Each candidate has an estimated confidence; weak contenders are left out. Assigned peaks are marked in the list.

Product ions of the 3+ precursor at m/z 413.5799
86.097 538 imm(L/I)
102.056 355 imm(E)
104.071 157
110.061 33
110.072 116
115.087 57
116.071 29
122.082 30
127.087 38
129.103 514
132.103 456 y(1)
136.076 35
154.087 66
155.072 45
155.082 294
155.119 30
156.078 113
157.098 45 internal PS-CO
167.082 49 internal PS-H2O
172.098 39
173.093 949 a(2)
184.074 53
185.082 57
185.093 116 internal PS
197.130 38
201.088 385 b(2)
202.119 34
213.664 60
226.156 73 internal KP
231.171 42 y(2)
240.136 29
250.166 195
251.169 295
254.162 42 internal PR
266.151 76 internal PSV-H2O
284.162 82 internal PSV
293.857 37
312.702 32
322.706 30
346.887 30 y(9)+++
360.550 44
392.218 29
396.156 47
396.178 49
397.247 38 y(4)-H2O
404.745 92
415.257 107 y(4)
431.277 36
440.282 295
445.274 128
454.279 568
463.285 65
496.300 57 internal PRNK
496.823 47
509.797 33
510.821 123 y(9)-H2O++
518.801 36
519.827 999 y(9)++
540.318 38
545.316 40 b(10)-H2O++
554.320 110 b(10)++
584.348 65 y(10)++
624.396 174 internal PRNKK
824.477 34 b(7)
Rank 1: AEPRNKKPSVL (confidence 0.98)
Formula: C54H95N17O16; Calculated monoisotopic mass: 1237.7143 Da; Precursor mass error: +2.9 ppm; Intensity explained: 56%; Bonds covered: 5 of 10; Protein: Sorting nexin-14 (SNX14, Q9Y5W7); Location: 323-333; Protein's organism: Homo sapiens; Measured neutral mass: 1237.718 Da; Order taken from the database: P3-K7, P8-S9

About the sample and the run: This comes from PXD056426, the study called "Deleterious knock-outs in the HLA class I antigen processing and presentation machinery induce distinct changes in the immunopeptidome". The biological material was derived from Homo sapiens. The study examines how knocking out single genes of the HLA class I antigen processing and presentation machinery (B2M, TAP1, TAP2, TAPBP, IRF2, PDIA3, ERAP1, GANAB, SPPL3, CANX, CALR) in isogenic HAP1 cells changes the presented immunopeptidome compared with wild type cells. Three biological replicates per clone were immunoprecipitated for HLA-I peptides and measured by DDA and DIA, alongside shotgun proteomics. Recorded for this sample: strain: HAP1; material: cultured cells; extract: HLA class I immunopeptides (W6/32 immunoprecipitation). Digestion protocol: none (no protease). The instrument was Q Exactive HF, and the fragmentation method was HCD.